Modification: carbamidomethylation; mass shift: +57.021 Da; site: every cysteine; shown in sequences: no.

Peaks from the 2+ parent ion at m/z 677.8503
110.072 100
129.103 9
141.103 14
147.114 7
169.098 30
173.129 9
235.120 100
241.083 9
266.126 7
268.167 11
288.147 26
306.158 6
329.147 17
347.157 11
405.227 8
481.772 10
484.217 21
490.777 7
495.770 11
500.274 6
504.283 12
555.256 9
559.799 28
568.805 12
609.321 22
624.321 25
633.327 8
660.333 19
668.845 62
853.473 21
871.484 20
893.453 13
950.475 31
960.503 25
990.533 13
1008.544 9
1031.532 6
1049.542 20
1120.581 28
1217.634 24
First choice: HPAVGPIQAHQEA
Reliability: very strong, 99%
Molecular formula: C59H91N19O18
Monoisotopic mass: 1353.6789 Da
Error: +5.2 ppm
Share of listed intensity explained: 86%
Measured neutral mass: 1353.686 Da
Residues whose order the peaks leave open: P6-Q8
Peak labels: 110.072 Imm-H; 141.103 PA-CO internal; 169.098 PA internal; 235.120 b2; 266.126 HQ internal; 268.167 PAV internal; 288.147 b3-H2O; 306.158 b3; 329.147 y3-H2O; 347.157 y3; 405.227 b4; 484.217 y4; 495.770 b10-H2O²⁺; 555.256 y5; 559.799 b11-H2O²⁺; 568.805 b11²⁺; 609.321 y12²⁺; 624.321 b12-H2O²⁺; 633.327 b12²⁺; 668.845 precursor-H2O²⁺; 853.473 b9-H2O; 871.484 b9; 893.453 y8; 950.475 y9; 990.533 b10-H2O; 1008.544 b10; 1031.532 y10-H2O; 1049.542 y10; 1120.581 y11; 1217.634 y12

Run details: Biological source: Homo sapiens. Experimental condition: material: saliva; clinical group: healthy; fraction: 2. These are HCD spectra.